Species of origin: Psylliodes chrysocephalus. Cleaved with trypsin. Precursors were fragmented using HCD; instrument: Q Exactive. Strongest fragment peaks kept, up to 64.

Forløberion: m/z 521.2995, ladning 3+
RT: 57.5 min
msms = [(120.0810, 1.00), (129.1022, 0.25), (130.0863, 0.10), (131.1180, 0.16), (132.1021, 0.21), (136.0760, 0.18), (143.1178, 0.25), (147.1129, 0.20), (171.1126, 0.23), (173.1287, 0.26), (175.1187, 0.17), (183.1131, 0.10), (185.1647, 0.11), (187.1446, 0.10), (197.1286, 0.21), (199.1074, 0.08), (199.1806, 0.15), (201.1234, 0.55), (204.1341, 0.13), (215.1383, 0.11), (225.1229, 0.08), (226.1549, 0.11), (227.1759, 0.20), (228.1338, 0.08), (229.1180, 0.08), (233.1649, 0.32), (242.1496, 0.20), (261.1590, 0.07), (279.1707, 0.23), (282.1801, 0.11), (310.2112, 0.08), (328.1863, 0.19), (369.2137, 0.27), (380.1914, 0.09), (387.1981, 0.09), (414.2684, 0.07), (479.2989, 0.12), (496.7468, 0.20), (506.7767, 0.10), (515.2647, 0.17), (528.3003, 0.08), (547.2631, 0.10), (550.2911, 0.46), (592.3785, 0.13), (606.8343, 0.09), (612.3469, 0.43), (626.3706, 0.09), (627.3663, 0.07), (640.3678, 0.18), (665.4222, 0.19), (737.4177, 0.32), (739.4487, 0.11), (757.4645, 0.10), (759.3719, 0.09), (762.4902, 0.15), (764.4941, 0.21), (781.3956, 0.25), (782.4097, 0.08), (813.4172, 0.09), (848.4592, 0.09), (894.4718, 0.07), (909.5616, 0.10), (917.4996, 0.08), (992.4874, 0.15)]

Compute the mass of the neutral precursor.
1560.877 Da. Working: subtract the proton mass 1.00728 from the m/z, then multiply by 3.

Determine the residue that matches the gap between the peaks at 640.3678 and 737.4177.
The residue mass of proline (P) is 97.0528, which matches the gap of 97.0499.

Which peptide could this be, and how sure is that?
VTVLDVPTPPEGPLK - confident

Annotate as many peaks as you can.
129.1022: y1-H2O
130.0863: y1-NH3
147.1129: y1
173.1287: a2
183.1131: b2-H2O
201.1234: b2
282.1801: b3-H2O
328.1863: internal VLD
369.2137: y7++
414.2684: y4
528.3003: b5
627.3663: b6
640.3678: y6
737.4177: y7
917.4996: y9-H2O